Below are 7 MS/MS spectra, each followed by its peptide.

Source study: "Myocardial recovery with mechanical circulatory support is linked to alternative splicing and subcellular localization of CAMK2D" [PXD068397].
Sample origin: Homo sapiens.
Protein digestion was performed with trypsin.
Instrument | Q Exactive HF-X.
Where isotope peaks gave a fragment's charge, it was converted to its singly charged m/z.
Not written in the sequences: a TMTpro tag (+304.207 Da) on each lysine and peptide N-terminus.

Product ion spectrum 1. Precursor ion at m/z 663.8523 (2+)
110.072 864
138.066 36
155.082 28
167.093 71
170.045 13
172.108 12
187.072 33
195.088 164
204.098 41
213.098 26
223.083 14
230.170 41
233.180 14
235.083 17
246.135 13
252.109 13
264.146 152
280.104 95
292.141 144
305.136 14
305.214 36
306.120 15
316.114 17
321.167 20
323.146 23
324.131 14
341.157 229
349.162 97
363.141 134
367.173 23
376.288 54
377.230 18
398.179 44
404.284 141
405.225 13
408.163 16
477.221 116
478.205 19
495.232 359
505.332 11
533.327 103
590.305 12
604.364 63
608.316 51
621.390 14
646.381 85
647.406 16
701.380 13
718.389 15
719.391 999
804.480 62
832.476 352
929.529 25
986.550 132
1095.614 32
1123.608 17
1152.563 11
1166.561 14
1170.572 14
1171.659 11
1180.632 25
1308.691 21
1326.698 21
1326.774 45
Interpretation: VEADIPGHGQ
Match confidence: 99%
Error: +0.0 ppm; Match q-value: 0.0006; Order taken from the database: none
What each peak is:
110.072 864 immonium H
138.066 36 none
155.082 28 internal PG
167.093 71 internal GH-28
170.045 13 none
172.108 12 none
187.072 33 y2-17
195.088 164 internal GH
204.098 41 y2
213.098 26 none
223.083 14 none
230.170 41 none
233.180 14 none
235.083 17 none
246.135 13 none
252.109 13 internal GHG
264.146 152 none
280.104 95 none
292.141 144 internal PGH
305.136 14 none
305.214 36 cleaved tag
306.120 15 none
316.114 17 internal EAD
321.167 20 none
323.146 23 y3-18
324.131 14 y3-17
341.157 229 y3
349.162 97 internal PGHG
363.141 134 none
367.173 23 none
376.288 54 a1
377.230 18 none
398.179 44 y4
404.284 141 b1
405.225 13 internal IPGH
408.163 16 none
477.221 116 none
478.205 19 y5-17
495.232 359 y5
505.332 11 a2
533.327 103 b2
590.305 12 none
604.364 63 b3
608.316 51 y6
621.390 14 none
646.381 85 none
647.406 16 none
701.380 13 b4-18
718.389 15 none
719.391 999 b4
804.480 62 a5
832.476 352 b5
929.529 25 b6
986.550 132 b7
1095.614 32 a8
1123.608 17 b8
1152.563 11 none
1166.561 14 none
1170.572 14 none
1171.659 11 none
1180.632 25 b9
1308.691 21 none
1326.698 21 parent
1326.774 45 none

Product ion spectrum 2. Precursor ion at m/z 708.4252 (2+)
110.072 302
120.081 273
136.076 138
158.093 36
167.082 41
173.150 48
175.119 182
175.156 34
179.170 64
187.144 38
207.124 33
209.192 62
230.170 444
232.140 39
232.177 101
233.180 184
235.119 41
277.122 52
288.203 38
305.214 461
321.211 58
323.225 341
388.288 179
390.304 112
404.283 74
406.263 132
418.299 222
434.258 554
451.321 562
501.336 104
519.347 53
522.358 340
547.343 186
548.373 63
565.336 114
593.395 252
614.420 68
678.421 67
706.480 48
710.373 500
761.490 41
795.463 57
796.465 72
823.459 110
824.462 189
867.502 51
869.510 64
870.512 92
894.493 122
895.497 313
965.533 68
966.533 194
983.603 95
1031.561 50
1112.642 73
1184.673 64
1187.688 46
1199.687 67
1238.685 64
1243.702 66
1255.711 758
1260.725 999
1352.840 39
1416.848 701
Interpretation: EIM[Dioxidation]LAAK
Match confidence: 90%
Error: +0.5 ppm; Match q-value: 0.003; Order taken from the database: none
What each peak is:
110.072 302 none
120.081 273 none
136.076 138 none
158.093 36 none
167.082 41 none
173.150 48 none
175.119 182 none
175.156 34 none
179.170 64 none
187.144 38 none
207.124 33 none
209.192 62 none
230.170 444 none
232.140 39 none
232.177 101 none
233.180 184 none
235.119 41 none
277.122 52 none
288.203 38 none
305.214 461 cleaved tag
321.211 58 none
323.225 341 none
388.288 179 none
390.304 112 none
404.283 74 none
406.263 132 a1
418.299 222 none
434.258 554 b1
451.321 562 y1
501.336 104 none
519.347 53 a2
522.358 340 y2
547.343 186 b2
548.373 63 none
565.336 114 none
593.395 252 y3
614.420 68 none
678.421 67 none
706.480 48 y4
710.373 500 b3
761.490 41 none
795.463 57 a4
796.465 72 none
823.459 110 b4
824.462 189 none
867.502 51 none
869.510 64 y5
870.512 92 none
894.493 122 b5
895.497 313 none
965.533 68 b6
966.533 194 none
983.603 95 none
1031.561 50 none
1112.642 73 none
1184.673 64 none
1187.688 46 none
1199.687 67 none
1238.685 64 none
1243.702 66 none
1255.711 758 none
1260.725 999 none
1352.840 39 none
1416.848 701 none

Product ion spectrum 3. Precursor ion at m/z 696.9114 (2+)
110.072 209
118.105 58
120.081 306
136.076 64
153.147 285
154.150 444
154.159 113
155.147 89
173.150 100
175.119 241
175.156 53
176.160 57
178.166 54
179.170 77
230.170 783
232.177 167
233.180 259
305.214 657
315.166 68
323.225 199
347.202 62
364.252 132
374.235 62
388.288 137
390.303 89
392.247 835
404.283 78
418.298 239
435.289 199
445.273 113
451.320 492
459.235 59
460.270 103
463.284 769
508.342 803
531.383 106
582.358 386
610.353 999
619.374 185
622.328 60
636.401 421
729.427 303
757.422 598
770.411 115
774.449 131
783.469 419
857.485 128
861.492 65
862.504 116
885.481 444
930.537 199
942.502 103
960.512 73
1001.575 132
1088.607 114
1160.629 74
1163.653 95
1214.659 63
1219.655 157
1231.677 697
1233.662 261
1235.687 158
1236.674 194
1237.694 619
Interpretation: SAFFQGK
Match confidence: 99%
Error: +1.7 ppm; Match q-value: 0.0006; Order taken from the database: none
What each peak is:
110.072 209 none
118.105 58 none
120.081 306 immonium F
136.076 64 none
153.147 285 none
154.150 444 none
154.159 113 none
155.147 89 none
173.150 100 none
175.119 241 none
175.156 53 none
176.160 57 none
178.166 54 none
179.170 77 none
230.170 783 none
232.177 167 none
233.180 259 none
305.214 657 cleaved tag
315.166 68 none
323.225 199 none
347.202 62 none
364.252 132 a1
374.235 62 none
388.288 137 none
390.303 89 none
392.247 835 b1
404.283 78 none
418.298 239 none
435.289 199 a2
445.273 113 b2-18
451.320 492 y1
459.235 59 none
460.270 103 none
463.284 769 b2
508.342 803 y2
531.383 106 none
582.358 386 a3
610.353 999 b3
619.374 185 y3-17
622.328 60 none
636.401 421 y3
729.427 303 a4
757.422 598 b4
770.411 115 none
774.449 131 none
783.469 419 y4
857.485 128 a5
861.492 65 none
862.504 116 none
885.481 444 b5
930.537 199 y5
942.502 103 b6
960.512 73 none
1001.575 132 y6
1088.607 114 none
1160.629 74 none
1163.653 95 none
1214.659 63 none
1219.655 157 none
1231.677 697 none
1233.662 261 none
1235.687 158 none
1236.674 194 none
1237.694 619 none

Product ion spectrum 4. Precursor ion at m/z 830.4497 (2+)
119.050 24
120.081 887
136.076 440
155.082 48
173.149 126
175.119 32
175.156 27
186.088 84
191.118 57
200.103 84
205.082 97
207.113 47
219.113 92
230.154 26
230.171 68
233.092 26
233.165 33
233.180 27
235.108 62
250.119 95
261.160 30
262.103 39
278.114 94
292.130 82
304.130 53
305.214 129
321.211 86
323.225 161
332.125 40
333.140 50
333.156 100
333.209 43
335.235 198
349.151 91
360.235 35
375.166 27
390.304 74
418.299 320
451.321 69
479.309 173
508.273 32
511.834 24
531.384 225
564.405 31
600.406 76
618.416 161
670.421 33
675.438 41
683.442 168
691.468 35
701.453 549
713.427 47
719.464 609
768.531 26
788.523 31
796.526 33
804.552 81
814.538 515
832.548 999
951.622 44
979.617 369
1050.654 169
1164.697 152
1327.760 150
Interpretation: LLSTLFANYAGAD
Match confidence: 99%
Error: +0.5 ppm; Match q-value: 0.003; Order taken from the database: A12-D13
What each peak is:
119.050 24 none
120.081 887 immonium F
136.076 440 immonium Y
155.082 48 none
173.149 126 none
175.119 32 none
175.156 27 none
186.088 84 internal AN
191.118 57 internal FA-28
200.103 84 internal AGA
205.082 97 y2
207.113 47 internal YA-28
219.113 92 internal FA
230.154 26 none
230.171 68 none
233.092 26 none
233.165 33 internal LF-28
233.180 27 none
235.108 62 internal YA
250.119 95 internal NY-28
261.160 30 internal LF
262.103 39 y3
278.114 94 internal NY
292.130 82 internal YAG
304.130 53 none
305.214 129 cleaved tag
321.211 86 none
323.225 161 none
332.125 40 none
333.140 50 y4
333.156 100 internal FAN
333.209 43 none
335.235 198 none
349.151 91 internal ANY
360.235 35 none
375.166 27 none
390.304 74 a1
418.299 320 b1
451.321 69 none
479.309 173 none
508.273 32 none
511.834 24 none
531.384 225 b2
564.405 31 none
600.406 76 b3-18
618.416 161 b3
670.421 33 none
675.438 41 none
683.442 168 none
691.468 35 a4
701.453 549 b4-18
713.427 47 none
719.464 609 b4
768.531 26 none
788.523 31 none
796.526 33 none
804.552 81 a5
814.538 515 b5-18
832.548 999 b5
951.622 44 a6
979.617 369 b6
1050.654 169 b7
1164.697 152 b8
1327.760 150 b9

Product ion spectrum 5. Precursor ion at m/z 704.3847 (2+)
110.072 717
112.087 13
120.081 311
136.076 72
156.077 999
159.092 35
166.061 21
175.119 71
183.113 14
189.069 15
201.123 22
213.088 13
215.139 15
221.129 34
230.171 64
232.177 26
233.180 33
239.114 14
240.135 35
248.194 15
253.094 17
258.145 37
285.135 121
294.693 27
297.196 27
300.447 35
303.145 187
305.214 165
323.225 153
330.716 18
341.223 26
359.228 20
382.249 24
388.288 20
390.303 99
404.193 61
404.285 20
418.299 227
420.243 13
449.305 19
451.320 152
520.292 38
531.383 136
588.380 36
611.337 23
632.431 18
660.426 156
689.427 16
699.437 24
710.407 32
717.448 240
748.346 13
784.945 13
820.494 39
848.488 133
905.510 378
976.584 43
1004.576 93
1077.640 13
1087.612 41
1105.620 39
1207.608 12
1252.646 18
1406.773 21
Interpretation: ILEGMGVTFH
Match confidence: 99%
Error: -0.3 ppm; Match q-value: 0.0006; Order taken from the database: none
What each peak is:
110.072 717 immonium H
112.087 13 none
120.081 311 immonium F
136.076 72 none
156.077 999 y1
159.092 35 none
166.061 21 none
175.119 71 none
183.113 14 internal VT-18
189.069 15 internal GM
201.123 22 internal VT
213.088 13 none
215.139 15 none
221.129 34 none
230.171 64 none
232.177 26 none
233.180 33 none
239.114 14 none
240.135 35 internal GVT-18
248.194 15 none
253.094 17 none
258.145 37 internal GVT
285.135 121 y2-18
294.693 27 none
297.196 27 none
300.447 35 none
303.145 187 y2
305.214 165 cleaved tag
323.225 153 none
330.716 18 none
341.223 26 none
359.228 20 none
382.249 24 none
388.288 20 none
390.303 99 a1
404.193 61 y3
404.285 20 none
418.299 227 b1
420.243 13 none
449.305 19 none
451.320 152 none
520.292 38 none
531.383 136 b2
588.380 36 none
611.337 23 none
632.431 18 a3
660.426 156 b3
689.427 16 none
699.437 24 b4-18
710.407 32 none
717.448 240 b4
748.346 13 y7
784.945 13 none
820.494 39 a5
848.488 133 b5
905.510 378 b6
976.584 43 a7
1004.576 93 b7
1077.640 13 none
1087.612 41 b8-18
1105.620 39 b8
1207.608 12 none
1252.646 18 none
1406.773 21 none

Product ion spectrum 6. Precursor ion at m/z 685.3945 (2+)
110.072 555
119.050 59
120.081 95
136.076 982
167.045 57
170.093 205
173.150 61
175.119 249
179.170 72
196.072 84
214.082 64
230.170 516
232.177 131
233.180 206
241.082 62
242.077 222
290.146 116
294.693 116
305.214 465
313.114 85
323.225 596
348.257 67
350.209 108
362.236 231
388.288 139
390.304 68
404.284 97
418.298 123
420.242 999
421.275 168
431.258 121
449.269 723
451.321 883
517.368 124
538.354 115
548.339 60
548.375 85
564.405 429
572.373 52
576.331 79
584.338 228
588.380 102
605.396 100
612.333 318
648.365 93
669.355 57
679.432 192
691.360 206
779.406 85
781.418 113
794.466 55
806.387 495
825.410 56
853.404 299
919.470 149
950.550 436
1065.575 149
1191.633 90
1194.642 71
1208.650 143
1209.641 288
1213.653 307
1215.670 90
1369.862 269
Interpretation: DGVDDLK
Match confidence: 95%
Error: -0.1 ppm; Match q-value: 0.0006; Order taken from the database: G2-V3
What each peak is:
110.072 555 none
119.050 59 none
120.081 95 none
136.076 982 none
167.045 57 none
170.093 205 none
173.150 61 none
175.119 249 none
179.170 72 none
196.072 84 none
214.082 64 none
230.170 516 none
232.177 131 none
233.180 206 none
241.082 62 none
242.077 222 none
290.146 116 none
294.693 116 none
305.214 465 cleaved tag
313.114 85 none
323.225 596 none
348.257 67 none
350.209 108 none
362.236 231 none
388.288 139 none
390.304 68 none
404.284 97 none
418.298 123 none
420.242 999 b1
421.275 168 none
431.258 121 none
449.269 723 a2
451.321 883 y1
517.368 124 none
538.354 115 none
548.339 60 a3
548.375 85 none
564.405 429 y2
572.373 52 none
576.331 79 b3
584.338 228 none
588.380 102 none
605.396 100 none
612.333 318 none
648.365 93 none
669.355 57 none
679.432 192 y3
691.360 206 b4
779.406 85 none
781.418 113 none
794.466 55 y4
806.387 495 b5
825.410 56 none
853.404 299 none
919.470 149 b6
950.550 436 y6
1065.575 149 none
1191.633 90 none
1194.642 71 none
1208.650 143 none
1209.641 288 none
1213.653 307 none
1215.670 90 none
1369.862 269 none

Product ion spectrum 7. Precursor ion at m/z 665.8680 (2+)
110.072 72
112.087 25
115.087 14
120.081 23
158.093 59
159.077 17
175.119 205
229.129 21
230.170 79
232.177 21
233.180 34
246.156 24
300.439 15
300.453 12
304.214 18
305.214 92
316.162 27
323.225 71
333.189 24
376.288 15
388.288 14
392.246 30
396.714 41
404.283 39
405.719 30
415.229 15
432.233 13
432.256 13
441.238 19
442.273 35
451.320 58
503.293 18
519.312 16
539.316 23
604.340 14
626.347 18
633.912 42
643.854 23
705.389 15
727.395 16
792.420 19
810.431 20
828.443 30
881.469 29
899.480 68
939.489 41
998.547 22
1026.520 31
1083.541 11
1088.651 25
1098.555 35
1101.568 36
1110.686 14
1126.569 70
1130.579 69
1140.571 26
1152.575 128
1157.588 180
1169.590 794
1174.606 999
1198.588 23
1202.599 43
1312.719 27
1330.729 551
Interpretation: SFSTTAVSAR
Match confidence: 99%
Error: +0.1 ppm; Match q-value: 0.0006; Order taken from the database: none
What each peak is:
110.072 72 none
112.087 25 immonium R-17
115.087 14 none
120.081 23 immonium F
158.093 59 y1-17
159.077 17 none
175.119 205 y1
229.129 21 y2-17
230.170 79 none
232.177 21 none
233.180 34 none
246.156 24 y2
300.439 15 none
300.453 12 none
304.214 18 none
305.214 92 cleaved tag
316.162 27 y3-17
323.225 71 none
333.189 24 y3
376.288 15 none
388.288 14 none
392.246 30 b1
396.714 41 y8^2
404.283 39 none
405.719 30 none
415.229 15 y4-17
432.233 13 none
432.256 13 y4
441.238 19 none
442.273 35 none
451.320 58 none
503.293 18 y5
519.312 16 none
539.316 23 b2
604.340 14 y6
626.347 18 b3
633.912 42 none
643.854 23 none
705.389 15 y7
727.395 16 b4
792.420 19 y8
810.431 20 b5-18
828.443 30 b5
881.469 29 b6-18
899.480 68 b6
939.489 41 y9
998.547 22 b7
1026.520 31 none
1083.541 11 none
1088.651 25 none
1098.555 35 none
1101.568 36 none
1110.686 14 none
1126.569 70 none
1130.579 69 none
1140.571 26 none
1152.575 128 none
1157.588 180 none
1169.590 794 none
1174.606 999 none
1198.588 23 none
1202.599 43 none
1312.719 27 none
1330.729 551 parent